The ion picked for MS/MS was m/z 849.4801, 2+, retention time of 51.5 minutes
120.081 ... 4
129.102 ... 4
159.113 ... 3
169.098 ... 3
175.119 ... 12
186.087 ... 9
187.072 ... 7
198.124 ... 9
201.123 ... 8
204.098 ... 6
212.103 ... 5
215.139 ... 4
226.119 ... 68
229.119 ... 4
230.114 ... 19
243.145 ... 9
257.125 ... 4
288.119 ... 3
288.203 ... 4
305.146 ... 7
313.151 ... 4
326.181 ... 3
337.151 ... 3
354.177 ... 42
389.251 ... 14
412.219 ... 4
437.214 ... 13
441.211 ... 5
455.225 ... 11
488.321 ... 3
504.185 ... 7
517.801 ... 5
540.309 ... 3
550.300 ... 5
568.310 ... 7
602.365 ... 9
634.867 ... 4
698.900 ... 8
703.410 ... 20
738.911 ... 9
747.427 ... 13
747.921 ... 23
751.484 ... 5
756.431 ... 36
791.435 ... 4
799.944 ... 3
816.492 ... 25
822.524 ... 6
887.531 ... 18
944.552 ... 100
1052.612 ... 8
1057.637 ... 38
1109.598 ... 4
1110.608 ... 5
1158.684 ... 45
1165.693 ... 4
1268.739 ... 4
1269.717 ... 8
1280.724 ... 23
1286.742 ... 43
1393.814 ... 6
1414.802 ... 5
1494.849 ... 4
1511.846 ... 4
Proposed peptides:
* VSPQQTLGALTNVTLR (prob. 50%)
* VSPQQTIGALTNVTLR (prob. 50%)
Identified fragments, taking the likeliest candidate:
944.55: y9
226.12: int. PQ
1158.68: y11
1286.74: y12
354.18: int. PQQ
1057.64: y10
756.43: y14++
816.49: y7
747.92: y14-NH3++
703.41: y6
230.11: int. QT
887.53: y8
389.25: y3
747.43: y14-H2O++
175.12: y1
455.23: int. PQQT
198.12: int. PQ-CO
602.37: y5
698.90: y13-H2O++
1269.72: y12-NH3
201.12: int. VT
568.31: int. PQQTL
441.21: int. SPQQ
212.10: int. QT-H2O
1414.80: y13
313.15: int. SPQ
412.22: b4
1268.74: y12-H2O
1511.85: y14
634.87: y12-H2O++
791.44: y15-NH3++
257.13: int. QQ
215.14: int. TL
288.20: y2
159.11: a2
169.10: b2-H2O
488.32: y4
799.94: y15++

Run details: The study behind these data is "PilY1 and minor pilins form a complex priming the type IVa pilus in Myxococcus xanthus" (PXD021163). Species of origin: Myxococcus xanthus DK 1622. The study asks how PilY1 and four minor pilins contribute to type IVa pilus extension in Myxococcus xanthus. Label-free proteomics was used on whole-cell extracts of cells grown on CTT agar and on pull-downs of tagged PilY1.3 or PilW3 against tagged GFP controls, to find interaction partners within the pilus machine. Conditions of this sample: strain: DK1622 derivative. Proteins were proteolysed with trypsin. Data were collected on Q Exactive.